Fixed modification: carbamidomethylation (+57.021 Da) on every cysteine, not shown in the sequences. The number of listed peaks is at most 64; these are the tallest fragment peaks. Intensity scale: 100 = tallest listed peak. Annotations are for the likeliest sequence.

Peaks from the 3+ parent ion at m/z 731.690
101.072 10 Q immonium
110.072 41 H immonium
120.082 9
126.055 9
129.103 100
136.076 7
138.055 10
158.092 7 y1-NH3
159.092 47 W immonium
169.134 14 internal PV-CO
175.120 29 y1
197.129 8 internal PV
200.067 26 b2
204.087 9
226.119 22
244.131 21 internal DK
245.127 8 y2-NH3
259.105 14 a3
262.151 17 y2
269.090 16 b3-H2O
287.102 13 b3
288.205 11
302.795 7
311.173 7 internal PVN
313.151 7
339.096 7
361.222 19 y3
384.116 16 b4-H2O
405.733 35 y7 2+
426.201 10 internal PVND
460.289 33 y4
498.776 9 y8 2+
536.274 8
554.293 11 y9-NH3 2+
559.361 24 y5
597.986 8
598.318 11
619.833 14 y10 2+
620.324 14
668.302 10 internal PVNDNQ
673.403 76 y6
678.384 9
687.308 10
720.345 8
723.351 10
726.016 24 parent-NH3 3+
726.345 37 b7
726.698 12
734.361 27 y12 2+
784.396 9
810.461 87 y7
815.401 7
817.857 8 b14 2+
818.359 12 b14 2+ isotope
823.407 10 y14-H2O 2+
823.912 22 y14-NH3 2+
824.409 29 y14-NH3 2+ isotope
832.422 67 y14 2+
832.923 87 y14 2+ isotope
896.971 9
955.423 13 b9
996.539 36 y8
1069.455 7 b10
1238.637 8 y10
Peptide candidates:
- (+27.99)-GNSDKPVNDNQWHNVVVSR 0.90
Mods: formylation on the N-terminus
Molecular formula: C92H141N31O32
Theoretical neutral mass: 2192.0359 Da
Matched intensity: 76%
Backbone bonds with an ion: 14 of 18
Residues whose order the peaks leave open: G1-N2, D4-K5, P6-V7, N8-D9

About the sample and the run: Species in the dataset: Mus musculus and Rattus norvegicus. Digestion protease: trypsin. The technique used to fragment the peptides was HCD.